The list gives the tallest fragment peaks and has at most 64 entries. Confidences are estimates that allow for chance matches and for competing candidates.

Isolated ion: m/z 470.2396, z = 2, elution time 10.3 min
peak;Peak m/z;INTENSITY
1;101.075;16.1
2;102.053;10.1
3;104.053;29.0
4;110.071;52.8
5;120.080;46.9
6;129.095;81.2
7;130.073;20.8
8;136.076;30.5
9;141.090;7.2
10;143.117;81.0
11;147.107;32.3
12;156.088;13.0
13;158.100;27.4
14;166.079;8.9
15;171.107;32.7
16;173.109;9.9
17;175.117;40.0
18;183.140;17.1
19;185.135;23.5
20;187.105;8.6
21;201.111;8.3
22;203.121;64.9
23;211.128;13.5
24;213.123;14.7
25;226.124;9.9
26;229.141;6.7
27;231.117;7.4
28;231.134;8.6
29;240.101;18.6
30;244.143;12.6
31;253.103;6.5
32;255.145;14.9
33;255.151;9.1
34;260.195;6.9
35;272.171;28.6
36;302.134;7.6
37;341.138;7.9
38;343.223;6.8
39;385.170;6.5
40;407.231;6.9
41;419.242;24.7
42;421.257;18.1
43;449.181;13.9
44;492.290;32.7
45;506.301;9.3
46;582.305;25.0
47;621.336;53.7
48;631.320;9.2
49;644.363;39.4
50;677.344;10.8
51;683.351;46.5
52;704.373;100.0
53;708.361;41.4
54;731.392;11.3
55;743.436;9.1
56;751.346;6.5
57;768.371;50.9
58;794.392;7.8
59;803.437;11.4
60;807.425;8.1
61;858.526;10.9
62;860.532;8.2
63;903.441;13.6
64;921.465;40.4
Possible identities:
  QQTYFPR: confident
PTMs: none | Elemental formula: C43H62N12O12 | Precursor mass error: +3.9 ppm | Backbone bonds with an ion: 5 of 6 | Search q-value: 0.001
Annotation: immonium F at 120.080; immonium Y at 136.076; y1 at 175.117; b2-NH3 at 240.101; y2-NH3 at 255.145; y2 at 272.171; y3 at 419.242; y4 at 582.305; y5 at 683.351; y6-NH3 at 794.392

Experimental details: enzyme=trypsin.